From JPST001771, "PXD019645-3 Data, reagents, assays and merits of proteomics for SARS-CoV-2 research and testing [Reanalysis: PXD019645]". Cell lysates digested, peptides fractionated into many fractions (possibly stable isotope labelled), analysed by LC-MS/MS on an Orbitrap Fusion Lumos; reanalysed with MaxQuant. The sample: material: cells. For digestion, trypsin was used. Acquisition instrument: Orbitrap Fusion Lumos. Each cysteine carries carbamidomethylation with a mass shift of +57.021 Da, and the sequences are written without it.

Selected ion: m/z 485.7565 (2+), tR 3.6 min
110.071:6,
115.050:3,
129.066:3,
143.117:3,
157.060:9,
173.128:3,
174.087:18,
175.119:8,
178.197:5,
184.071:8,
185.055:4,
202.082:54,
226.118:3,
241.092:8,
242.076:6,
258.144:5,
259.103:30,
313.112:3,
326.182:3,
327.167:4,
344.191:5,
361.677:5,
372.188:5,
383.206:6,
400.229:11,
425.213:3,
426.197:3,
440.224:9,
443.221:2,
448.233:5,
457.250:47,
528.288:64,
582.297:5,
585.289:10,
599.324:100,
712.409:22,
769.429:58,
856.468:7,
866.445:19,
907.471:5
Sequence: NSGLAAGPQR
Certainty: near certain, 99%
Competing matches: none
Modifications: none
Explained intensity: 86%
Measured neutral mass: 969.498 Da
Order taken from the database: P8-Q9
Matched peaks:
110.071:6 unknown,
115.050:3 unknown,
129.066:3 internal AG,
143.117:3 unknown,
157.060:9 unknown,
173.128:3 unknown,
174.087:18 a2,
175.119:8 y1,
178.197:5 unknown,
184.071:8 b2-H2O,
185.055:4 b2-NH3,
202.082:54 b2,
226.118:3 internal PQ,
241.092:8 b3-H2O,
242.076:6 b3-NH3,
258.144:5 internal SGL,
259.103:30 b3,
313.112:3 unknown,
326.182:3 unknown,
327.167:4 unknown,
344.191:5 a4,
361.677:5 unknown,
372.188:5 b4,
383.206:6 y3-NH3,
400.229:11 y3,
425.213:3 b5-H2O,
426.197:3 b5-NH3,
440.224:9 y4-NH3,
443.221:2 b5,
448.233:5 unknown,
457.250:47 y4,
528.288:64 y5,
582.297:5 y6-NH3,
585.289:10 unknown,
599.324:100 y6,
712.409:22 y7,
769.429:58 y8,
856.468:7 y9,
866.445:19 unknown,
907.471:5 unknown